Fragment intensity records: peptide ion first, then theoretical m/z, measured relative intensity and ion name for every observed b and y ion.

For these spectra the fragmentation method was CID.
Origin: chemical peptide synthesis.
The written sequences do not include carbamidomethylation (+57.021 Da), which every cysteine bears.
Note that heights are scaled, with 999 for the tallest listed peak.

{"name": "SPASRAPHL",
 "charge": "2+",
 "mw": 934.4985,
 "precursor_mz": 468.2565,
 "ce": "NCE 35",
 "peak_list": [[185.092, 48, "b2"], [219.129, 1, "y4++"], [250.135, 1, "b5++"], [256.129, 37, "b3"], [269.161, 78, "y2"], [285.653, 9, "b6++"], [334.180, 41, "b7++"], [340.696, 9, "y6++"], [343.161, 11, "b4"], [366.214, 104, "y3"], [376.214, 84, "y7++"], [402.709, 999, "b8++"], [424.741, 338, "y8++"], [437.251, 43, "y4"], [499.262, 78, "b5"], [570.299, 163, "b6"], [593.352, 33, "y5"], [667.352, 51, "b7"], [680.384, 128, "y6"], [751.421, 153, "y7"], [804.411, 27, "b8"], [848.474, 4, "y8"]]}

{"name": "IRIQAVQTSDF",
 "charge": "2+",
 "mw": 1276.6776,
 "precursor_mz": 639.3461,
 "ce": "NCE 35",
 "peak_list": [[270.192, 53, "b2"], [281.113, 151, "y2"], [341.224, 6, "b6++"], [368.145, 60, "y3"], [383.277, 30, "b3"], [405.253, 12, "b7++"], [455.777, 83, "b8++"], [469.193, 235, "y4"], [499.293, 22, "b9++"], [511.335, 224, "b4"], [556.807, 637, "b10++"], [582.372, 201, "b5"], [582.804, 201, "y10++"], [597.251, 448, "y5"], [681.441, 999, "b6"], [696.320, 104, "y6"], [767.357, 94, "y7"], [809.499, 618, "b7"], [895.416, 25, "y8"], [910.547, 261, "b8"], [997.579, 238, "b9"], [1008.500, 93, "y9"], [1112.606, 83, "b10"], [1164.601, 2, "y10"]]}

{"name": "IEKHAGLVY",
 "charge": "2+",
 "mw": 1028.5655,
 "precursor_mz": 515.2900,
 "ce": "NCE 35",
 "peak_list": [[182.081, 78, "y1"], [243.134, 106, "b2"], [281.150, 90, "y2"], [290.166, 4, "b5++"], [318.677, 4, "b6++"], [330.179, 1, "y6++"], [371.229, 8, "b3"], [375.219, 46, "b7++"], [394.227, 85, "y7++"], [394.234, 85, "y3"], [424.753, 999, "b8++"], [451.255, 20, "y4"], [458.748, 60, "y8++"], [508.288, 11, "b4"], [522.292, 3, "y5"], [579.325, 66, "b5"], [636.346, 21, "b6"], [659.351, 60, "y6"], [749.430, 143, "b7"], [787.446, 223, "y7"], [848.499, 141, "b8"], [916.489, 36, "y8"]]}

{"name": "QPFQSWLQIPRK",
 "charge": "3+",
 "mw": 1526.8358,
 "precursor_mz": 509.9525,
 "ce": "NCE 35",
 "peak_list": [[147.113, 2, "y1"], [200.637, 46, "y3++"], [226.119, 4, "b2"], [257.179, 97, "y4++"], [303.214, 8, "y2"], [321.208, 139, "y5++"], [373.187, 76, "b3"], [377.750, 471, "y6++"], [400.267, 300, "y3"], [470.790, 404, "y7++"], [501.246, 82, "b4"], [513.351, 91, "y4"], [514.306, 759, "y8++"], [578.335, 686, "y9++"], [588.278, 9, "b5"], [641.409, 225, "y5"], [651.870, 999, "y10++"], [691.372, 50, "b11++"], [700.396, 17, "y11++"], [754.493, 83, "y6"], [774.357, 3, "b6"], [887.441, 4, "b7"], [1015.500, 1, "b8"]]}

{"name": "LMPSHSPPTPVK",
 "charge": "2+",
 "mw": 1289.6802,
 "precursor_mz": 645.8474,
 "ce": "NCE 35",
 "peak_list": [[245.132, 17, "b2"], [246.181, 2, "y2"], [327.157, 1, "b6++"], [342.185, 1, "b3"], [343.234, 28, "y3"], [363.213, 1, "y7++"], [424.210, 2, "b8++"], [429.217, 3, "b4"], [431.743, 62, "y8++"], [444.282, 2, "y4"], [474.734, 3, "b9++"], [475.259, 11, "y9++"], [523.785, 999, "y10++"], [541.334, 6, "y5"], [566.276, 19, "b5"], [572.795, 7, "b11++"], [589.305, 50, "y11++"], [638.387, 95, "y6"], [653.308, 17, "b6"], [725.419, 74, "y7"], [750.360, 2, "b7"], [862.478, 28, "y8"], [948.461, 25, "b9"], [949.510, 19, "y9"], [1045.514, 1, "b10"], [1046.563, 158, "y10"], [1144.582, 14, "b11"], [1177.603, 1, "y11"]]}

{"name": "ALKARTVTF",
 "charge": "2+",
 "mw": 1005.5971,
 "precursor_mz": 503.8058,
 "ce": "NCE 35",
 "peak_list": [[166.086, 73, "y1"], [185.128, 53, "b2"], [192.634, 1, "b4++"], [267.134, 172, "y2"], [270.684, 4, "b5++"], [312.179, 4, "y5++"], [313.223, 17, "b3"], [321.208, 7, "b6++"], [347.698, 4, "y6++"], [366.202, 22, "y3"], [370.742, 45, "b7++"], [384.261, 47, "b4"], [411.745, 999, "y7++"], [421.266, 262, "b8++"], [467.250, 10, "y4"], [468.287, 129, "y8++"], [540.362, 33, "b5"], [623.351, 96, "y5"], [641.409, 28, "b6"], [694.388, 449, "y6"], [740.478, 277, "b7"], [822.483, 239, "y7"], [841.525, 59, "b8"], [935.567, 3, "y8"]]}

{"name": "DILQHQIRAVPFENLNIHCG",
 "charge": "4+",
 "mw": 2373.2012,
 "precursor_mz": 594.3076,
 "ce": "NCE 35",
 "peak_list": [[187.068, 16, "y3++"], [229.118, 33, "b2"], [236.070, 36, "y2"], [300.632, 17, "y5++"], [304.164, 2, "b5++"], [342.202, 27, "b3"], [357.174, 52, "y6++"], [359.205, 11, "b9+++"], [368.193, 16, "b6++"], [373.129, 253, "y3"], [392.228, 15, "b10+++"], [414.195, 90, "y7++"], [424.579, 129, "b11+++"], [424.735, 129, "b7++"], [470.261, 55, "b4"], [486.213, 314, "y4"], [502.785, 24, "b8++"], [516.616, 214, "b13+++"], [538.304, 266, "b9++"], [547.284, 31, "y14+++"], [552.251, 26, "y9++"], [554.630, 201, "b14+++"], [587.838, 185, "b10++"], [600.256, 164, "y5"], [607.320, 18, "b5"], [630.339, 129, "b16+++"], [635.656, 15, "y16+++"], [636.365, 83, "b11++"], [668.034, 339, "b17+++"], [678.343, 80, "y17+++"], [685.830, 23, "y12++"], [709.899, 381, "b12++"], [713.340, 109, "y6"], [713.720, 109, "b18+++"], [735.378, 27, "b6"], [753.732, 17, "y19+++"], [763.880, 21, "y13++"], [767.064, 43, "b19+++"], [774.420, 439, "b13++"], [820.422, 14, "y14++"], [827.383, 144, "y7"], [831.442, 999, "b14++"], [848.462, 18, "b7"], [884.452, 6, "y15++"], [887.984, 37, "b15++"], [945.005, 58, "b16++"], [956.425, 10, "y8"], [1001.547, 12, "b17++"], [1004.564, 7, "b8"], [1073.552, 2, "y18++"], [1075.601, 3, "b9"], [1174.669, 14, "b10"], [1299.615, 1, "y11"]]}

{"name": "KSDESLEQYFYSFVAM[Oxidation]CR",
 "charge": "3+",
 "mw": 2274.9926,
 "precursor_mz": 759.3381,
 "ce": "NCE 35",
 "peak_list": [[216.134, 1, "b2"], [277.115, 4, "y4++"], [326.649, 20, "y5++"], [331.161, 9, "b3"], [335.150, 165, "y2"], [395.185, 5, "b7++"], [400.183, 88, "y6++"], [443.699, 54, "y7++"], [459.214, 14, "b8++"], [460.204, 37, "b4"], [482.185, 477, "y3"], [525.231, 99, "y8++"], [540.746, 48, "b9++"], [547.236, 35, "b5"], [553.222, 999, "y4"], [598.765, 52, "y9++"], [614.280, 143, "b10++"], [652.291, 735, "y5"], [660.320, 100, "b6"], [680.297, 44, "y10++"], [695.812, 111, "b11++"], [739.328, 261, "b12++"], [744.326, 66, "y11++"], [789.362, 116, "b7"], [799.359, 396, "y6"], [808.847, 64, "y12++"], [812.862, 274, "b13++"], [862.396, 693, "b14++"], [865.389, 23, "y13++"], [886.391, 453, "y7"], [917.421, 93, "b8"], [973.427, 36, "y15++"], [1030.940, 11, "y16++"], [1049.454, 242, "y8"], [1074.456, 18, "y17++"], [1080.484, 121, "b9"], [1196.523, 42, "y9"], [1227.553, 118, "b10"], [1359.586, 14, "y10"], [1390.616, 53, "b11"], [1477.648, 23, "b12"], [1624.717, 12, "b13"], [1723.785, 1, "b14"], [1794.822, 2, "b15"]]}

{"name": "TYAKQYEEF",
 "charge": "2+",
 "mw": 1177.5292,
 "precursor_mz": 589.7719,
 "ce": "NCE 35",
 "peak_list": [[166.086, 26, "y1"], [265.118, 336, "b2"], [295.129, 126, "y2"], [336.155, 112, "b3"], [378.190, 4, "b6++"], [422.198, 35, "y6++"], [424.171, 81, "y3"], [442.711, 99, "b7++"], [457.716, 21, "y7++"], [464.250, 43, "b4"], [507.232, 999, "b8++"], [539.248, 62, "y8++"], [587.235, 1, "y4"], [715.293, 59, "y5"], [755.372, 228, "b6"], [843.388, 163, "y6"], [884.415, 576, "b7"], [914.425, 824, "y7"], [1013.457, 586, "b8"], [1077.489, 7, "y8"]]}

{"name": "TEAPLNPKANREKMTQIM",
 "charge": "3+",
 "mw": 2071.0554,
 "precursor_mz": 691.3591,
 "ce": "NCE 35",
 "peak_list": [[231.098, 102, "b2"], [263.142, 63, "y2"], [302.135, 49, "b3"], [376.196, 11, "y6++"], [391.201, 5, "y3"], [399.187, 4, "b4"], [426.235, 6, "b8++"], [492.249, 15, "y4"], [512.271, 10, "b5"], [575.789, 15, "y9++"], [611.308, 16, "y10++"], [623.289, 5, "y5"], [626.314, 30, "b6"], [661.347, 31, "b12++"], [675.355, 18, "y11++"], [723.881, 72, "y12++"], [725.394, 13, "b13++"], [751.384, 7, "y6"], [780.903, 66, "y13++"], [790.914, 42, "b14++"], [837.445, 53, "y14++"], [841.438, 11, "b15++"], [851.462, 5, "b8"], [880.427, 10, "y7"], [885.971, 999, "y15++"], [905.467, 50, "b16++"], [921.490, 929, "y16++"], [922.499, 143, "b9"], [962.009, 65, "b17++"], [986.011, 36, "y17++"], [1036.528, 1, "y8"], [1036.542, 1, "b10"], [1150.571, 2, "y9"], [1192.643, 1, "b11"], [1221.608, 3, "y10"], [1446.756, 1, "y12"], [1449.781, 1, "b13"]]}

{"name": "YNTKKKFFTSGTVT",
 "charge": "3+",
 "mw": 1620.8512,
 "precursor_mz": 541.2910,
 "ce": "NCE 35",
 "peak_list": [[219.134, 8, "y2"], [254.132, 1, "b4++"], [278.114, 6, "b2"], [318.179, 1, "b5++"], [320.182, 1, "y3"], [377.203, 1, "y4"], [379.161, 1, "b3"], [382.227, 9, "b6++"], [455.761, 5, "b7++"], [464.235, 1, "y5"], [507.256, 1, "b4"], [529.295, 81, "b8++"], [565.283, 1, "y6"], [579.819, 8, "b9++"], [622.356, 1, "y11++"], [623.335, 4, "b10++"], [635.351, 3, "b5"], [651.846, 11, "b11++"], [672.880, 7, "y12++"], [702.370, 299, "b12++"], [712.351, 1, "y7"], [729.901, 18, "y13++"], [751.904, 999, "b13++"], [763.446, 2, "b6"], [859.420, 1, "y8"], [910.515, 1, "b7"], [987.515, 1, "y9"], [1057.583, 1, "b8"], [1158.631, 1, "b9"]]}

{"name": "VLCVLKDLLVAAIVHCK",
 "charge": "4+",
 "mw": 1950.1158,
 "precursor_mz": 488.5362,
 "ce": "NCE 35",
 "peak_list": [[147.113, 3, "y1"], [154.075, 1, "y2++"], [213.160, 255, "b2"], [219.456, 2, "y5+++"], [222.605, 11, "y3++"], [243.135, 11, "y6+++"], [272.139, 41, "y4++"], [299.837, 52, "y8+++"], [307.143, 105, "y2"], [328.681, 79, "y5++"], [337.532, 44, "y9+++"], [357.223, 47, "b6++"], [364.200, 133, "y6++"], [373.190, 115, "b3"], [375.227, 40, "y10+++"], [399.718, 276, "y7++"], [413.569, 12, "y11+++"], [414.736, 60, "b7++"], [444.202, 178, "y3"], [449.252, 999, "y8++"], [456.267, 96, "y12+++"], [471.278, 152, "b8++"], [472.259, 128, "b4"], [493.962, 35, "y13+++"], [505.794, 343, "y9++"], [526.985, 320, "y14+++"], [527.820, 168, "b9++"], [543.271, 238, "y4"], [549.000, 11, "b15+++"], [562.336, 56, "y10++"], [577.354, 106, "b10++"], [585.343, 95, "b5"], [602.344, 8, "b16+++"], [612.873, 128, "b11++"], [619.850, 181, "y11++"], [648.391, 80, "b12++"], [656.355, 105, "y5"], [683.897, 29, "y12++"], [704.933, 16, "b13++"], [713.438, 15, "b6"], [727.392, 106, "y6"], [740.439, 50, "y13++"], [754.468, 5, "b14++"], [789.974, 18, "y14++"], [798.429, 105, "y7"], [828.465, 110, "b7"], [869.989, 1, "y15++"], [897.497, 20, "y8"], [926.531, 13, "y16++"], [941.549, 127, "b8"], [1010.582, 1, "y9"], [1054.633, 45, "b9"], [1153.701, 1, "b10"], [1224.738, 1, "b11"], [1295.776, 5, "b12"], [1408.860, 1, "b13"]]}

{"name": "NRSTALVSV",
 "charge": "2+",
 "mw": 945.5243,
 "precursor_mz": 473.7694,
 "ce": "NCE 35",
 "peak_list": [[205.118, 522, "y2"], [230.119, 11, "b4++"], [271.151, 12, "b2"], [304.187, 115, "y3"], [322.180, 7, "b6++"], [358.183, 17, "b3"], [371.714, 184, "b7++"], [415.230, 751, "b8++"], [416.748, 8, "y8++"], [417.271, 30, "y4"], [459.231, 17, "b4"], [488.308, 7, "y5"], [530.268, 37, "b5"], [589.356, 2, "y6"], [643.352, 218, "b6"], [676.388, 12, "y7"], [742.421, 999, "b7"], [829.453, 164, "b8"], [832.489, 17, "y8"]]}